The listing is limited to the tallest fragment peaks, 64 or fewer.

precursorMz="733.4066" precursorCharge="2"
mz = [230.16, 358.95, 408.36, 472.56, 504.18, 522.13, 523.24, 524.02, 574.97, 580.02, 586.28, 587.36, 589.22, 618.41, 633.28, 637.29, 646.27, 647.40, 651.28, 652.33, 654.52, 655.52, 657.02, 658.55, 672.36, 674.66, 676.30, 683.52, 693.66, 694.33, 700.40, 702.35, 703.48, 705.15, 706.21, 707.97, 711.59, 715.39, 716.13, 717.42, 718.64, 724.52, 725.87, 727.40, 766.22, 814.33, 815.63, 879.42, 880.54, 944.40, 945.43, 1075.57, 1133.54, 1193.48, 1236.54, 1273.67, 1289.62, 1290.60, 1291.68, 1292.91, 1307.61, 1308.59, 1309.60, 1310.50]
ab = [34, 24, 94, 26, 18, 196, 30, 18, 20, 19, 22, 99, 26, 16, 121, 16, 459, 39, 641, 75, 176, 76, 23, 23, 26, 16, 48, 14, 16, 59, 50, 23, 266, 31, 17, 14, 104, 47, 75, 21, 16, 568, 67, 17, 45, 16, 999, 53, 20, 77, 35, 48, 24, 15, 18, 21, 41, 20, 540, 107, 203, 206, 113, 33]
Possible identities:
#1 [TMT6plex]-K[TMT6plex]LDEMTDR | 99%
Elemental formula: C56[13C]8H110N14[15N]2O20S; Calculated monoisotopic mass: 1464.8012 Da; Error: -1.7 ppm; Matched intensity: 64%; Bonds covered: 6 of 7; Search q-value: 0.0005; Protein: Probable ATP-dependent RNA helicase DDX23 (DDX23, Q9BUQ8); Position in protein: 361-368; Protein's organism: Homo sapiens; Precursor neutral mass: 1464.799 Da
Peak annotations: b3 = 815.63; y5 = 651.28; parent-H2O++ = 724.52; b7 = 1291.68; b7++ = 646.27; y4 = 522.13; y5-H2O = 633.28; b1 = 587.36; b4 = 944.40; y5 iso1 = 652.33; y7 = 879.42; b2 = 700.40; b5 = 1075.57; y6 = 766.22; b4 iso1 = 945.43; y4 iso1 = 523.24; a2 = 672.36; b7-H2O = 1273.67; y7 iso1 = 880.54

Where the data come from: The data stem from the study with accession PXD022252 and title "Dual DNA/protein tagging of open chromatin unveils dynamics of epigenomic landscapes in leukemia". Derived from Homo sapiens. Protease used: trypsin. Instrument: LTQ Orbitrap, CID. Expect fragment mass errors of up to 0.5 m/z.